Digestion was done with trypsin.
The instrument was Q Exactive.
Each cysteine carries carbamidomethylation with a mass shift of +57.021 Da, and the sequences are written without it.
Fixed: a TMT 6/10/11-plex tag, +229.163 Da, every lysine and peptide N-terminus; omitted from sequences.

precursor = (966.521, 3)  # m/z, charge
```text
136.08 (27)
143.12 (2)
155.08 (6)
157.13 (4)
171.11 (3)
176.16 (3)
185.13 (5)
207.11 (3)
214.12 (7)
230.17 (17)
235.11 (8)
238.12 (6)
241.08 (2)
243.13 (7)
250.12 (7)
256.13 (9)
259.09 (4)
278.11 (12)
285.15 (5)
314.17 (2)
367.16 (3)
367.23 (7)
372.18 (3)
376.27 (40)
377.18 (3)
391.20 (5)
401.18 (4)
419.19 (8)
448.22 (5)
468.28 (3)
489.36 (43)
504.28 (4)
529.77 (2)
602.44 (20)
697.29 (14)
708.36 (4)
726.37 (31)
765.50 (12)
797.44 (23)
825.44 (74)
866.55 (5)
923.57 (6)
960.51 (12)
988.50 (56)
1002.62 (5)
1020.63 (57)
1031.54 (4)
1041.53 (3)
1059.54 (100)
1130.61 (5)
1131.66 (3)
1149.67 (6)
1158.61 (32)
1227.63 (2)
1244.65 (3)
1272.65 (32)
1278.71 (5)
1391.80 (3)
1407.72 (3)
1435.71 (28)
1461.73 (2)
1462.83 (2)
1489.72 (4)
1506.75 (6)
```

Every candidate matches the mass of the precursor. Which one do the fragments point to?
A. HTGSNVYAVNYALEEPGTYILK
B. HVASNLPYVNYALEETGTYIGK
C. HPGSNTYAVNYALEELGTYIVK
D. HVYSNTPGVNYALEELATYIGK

A, sequence HTGSNVYAVNYALEEPGTYILK.

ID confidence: 0.99
Fragment assignments: 136.08 is immonium Y; 143.12 is int. AV-CO; 155.08 is int. PG; 157.13 is int. AL-CO; 171.11 is int. AV; 185.13 is int. AL; 207.11 is int. YA-CO; 214.12 is int. NV; 230.17 is cleaved tag; 235.11 is int. YA; 238.12 is int. PGT-H2O; 241.08 is int. EE-H2O; 243.13 is int. LE; 250.12 is int. NY-CO; 256.13 is int. PGT; 259.09 is int. EE; 278.11 is int. NY; 285.15 is int. AVN; 314.17 is int. ALE; 367.23 is b1; 372.18 is int. LEE; 376.27 is y1; 377.18 is int. NVY; 419.19 is int. PGTY; 448.22 is int. NVYA; 468.28 is b2; 489.36 is y2; 602.44 is y3; 708.36 is b5-H2O; 726.37 is b5; 765.50 is y4; 797.44 is a6; 825.44 is b6; 866.55 is y5; 923.57 is y6; 960.51 is precursor-H2O+++; 988.50 is b7; 1002.62 is y7-H2O; 1020.63 is y7; 1031.54 is a8; 1041.53 is b8-H2O; 1059.54 is b8; 1130.61 is a9; 1131.66 is y8-H2O; 1149.67 is y8; 1158.61 is b9; 1244.65 is a10; 1272.65 is b10; 1278.71 is y9; 1391.80 is y10; 1407.72 is a11; 1435.71 is b11; 1462.83 is y11; 1489.72 is b12-NH3; 1506.75 is b12